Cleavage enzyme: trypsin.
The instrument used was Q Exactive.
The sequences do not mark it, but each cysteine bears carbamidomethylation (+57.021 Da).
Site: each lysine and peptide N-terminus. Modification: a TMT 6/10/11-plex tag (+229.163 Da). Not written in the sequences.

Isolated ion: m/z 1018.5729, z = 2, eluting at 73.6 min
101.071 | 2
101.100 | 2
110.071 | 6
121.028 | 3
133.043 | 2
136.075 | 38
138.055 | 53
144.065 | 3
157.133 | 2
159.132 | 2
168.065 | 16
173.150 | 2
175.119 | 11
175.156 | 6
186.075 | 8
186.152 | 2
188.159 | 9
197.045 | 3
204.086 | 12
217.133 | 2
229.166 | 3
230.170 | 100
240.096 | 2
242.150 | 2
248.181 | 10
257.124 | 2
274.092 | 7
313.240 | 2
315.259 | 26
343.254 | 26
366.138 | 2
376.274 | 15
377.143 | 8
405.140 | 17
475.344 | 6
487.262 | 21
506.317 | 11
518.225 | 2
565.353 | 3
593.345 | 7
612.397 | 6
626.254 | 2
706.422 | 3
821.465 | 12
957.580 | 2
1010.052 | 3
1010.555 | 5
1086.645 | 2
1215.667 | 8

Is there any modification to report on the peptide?
No.

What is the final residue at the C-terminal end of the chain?
That is arginine (R).

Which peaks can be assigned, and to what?
175.119 is y1 +R, 487.262 is y4 +PSQ, 1086.645 is y7 +ELK, 343.254 is b1 +I, 506.317 is b2 +Y, 593.345 is b3 +S, 821.465 is b5 +LD, 315.259 is a1, 565.353 is a3, 1010.052 is precursor-17(2+), 101.071 is imm. Q, 136.075 is imm. Y, 230.170 is cleaved tag, 1010.555 is precursor-17(2+) isotope

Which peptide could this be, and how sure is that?
IYSLDEELKPSQR, probability 0.99